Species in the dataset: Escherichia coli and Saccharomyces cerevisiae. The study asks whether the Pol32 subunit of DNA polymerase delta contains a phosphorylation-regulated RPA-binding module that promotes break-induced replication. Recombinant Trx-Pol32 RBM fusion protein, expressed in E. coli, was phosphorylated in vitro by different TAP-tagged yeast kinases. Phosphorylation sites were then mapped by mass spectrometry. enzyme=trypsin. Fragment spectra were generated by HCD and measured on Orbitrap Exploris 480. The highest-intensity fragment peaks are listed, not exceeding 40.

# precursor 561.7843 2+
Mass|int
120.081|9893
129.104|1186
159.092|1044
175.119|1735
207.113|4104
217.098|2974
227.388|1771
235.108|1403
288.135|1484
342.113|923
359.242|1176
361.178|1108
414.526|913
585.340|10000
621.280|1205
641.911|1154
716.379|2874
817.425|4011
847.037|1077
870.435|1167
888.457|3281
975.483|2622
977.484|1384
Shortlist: {"FSATMPEAIR": "secure"}
Formula: C49H79N13O15S
Monoisotopic mass: 1121.5539 Da
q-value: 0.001
Source protein: ATP-dependent RNA helicase DeaD (deaD, Q8XA87)
Position in protein: 186-195
Taxon: Escherichia coli
Measured neutral mass: 1121.554 Da
Termini: one end was not made by the enzyme
Order not fixed by the main ion series: P6-E7, A8-I9
Fragment assignments: y1 = 175.12, y3 = 359.24, y5 = 585.34, y6 = 716.38, y7 = 817.43, y8 = 888.46, y9 = 975.48, b2 = 235.11, y8-H2O = 870.44, b2-H2O = 217.10, b3-H2O = 288.14, a2 = 207.11, imm(F) = 120.08